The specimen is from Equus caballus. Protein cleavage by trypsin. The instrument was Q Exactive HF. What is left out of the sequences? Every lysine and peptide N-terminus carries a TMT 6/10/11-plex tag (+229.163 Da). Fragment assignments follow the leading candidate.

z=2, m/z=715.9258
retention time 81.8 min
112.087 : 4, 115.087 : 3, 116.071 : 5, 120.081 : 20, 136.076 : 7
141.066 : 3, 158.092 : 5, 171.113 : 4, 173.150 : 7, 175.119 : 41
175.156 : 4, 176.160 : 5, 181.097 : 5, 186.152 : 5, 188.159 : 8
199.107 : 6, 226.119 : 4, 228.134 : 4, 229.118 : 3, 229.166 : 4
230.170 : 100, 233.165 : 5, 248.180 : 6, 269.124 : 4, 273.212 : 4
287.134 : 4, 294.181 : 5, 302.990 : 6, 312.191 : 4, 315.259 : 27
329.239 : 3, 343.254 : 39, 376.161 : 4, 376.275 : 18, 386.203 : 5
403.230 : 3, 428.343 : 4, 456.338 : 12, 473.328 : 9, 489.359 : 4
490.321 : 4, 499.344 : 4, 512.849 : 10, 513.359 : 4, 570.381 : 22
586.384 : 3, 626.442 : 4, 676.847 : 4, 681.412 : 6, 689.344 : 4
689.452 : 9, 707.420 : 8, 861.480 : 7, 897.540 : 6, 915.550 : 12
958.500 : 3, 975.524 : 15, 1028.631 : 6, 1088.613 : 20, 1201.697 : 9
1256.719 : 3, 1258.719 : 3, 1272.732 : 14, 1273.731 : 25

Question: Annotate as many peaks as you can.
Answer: 230.17: cleaved tag, 175.12: y1, 343.25: b1, 315.26: a1, 570.38: b3, 1088.61: y9, 120.08: imm F, 975.52: y8, 456.34: b2, 915.55: b6, 707.42: p-NH3^2+, 861.48: y7, 897.54: b6-H2O, 1028.63: b7, 199.11: int. PT, 181.10: int. PT-H2O, 294.18: int. PTI-H2O, 158.09: y1-NH3, 386.20: y3-NH3, 312.19: int. PTI, 112.09: imm R-NH3, 287.13: y2-NH3, 428.34: a2, 228.13: int. LN, 171.11: int. PT-CO, 403.23: y3, 958.50: y8-NH3, 229.12: int. VE

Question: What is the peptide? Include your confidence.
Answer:
  LLNFPTIVER	99%

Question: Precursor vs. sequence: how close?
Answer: The calculated value is m/z 715.9321, and the resulting error is -8.8 ppm.

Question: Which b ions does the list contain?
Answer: b1, b2, b3, b6 and b7.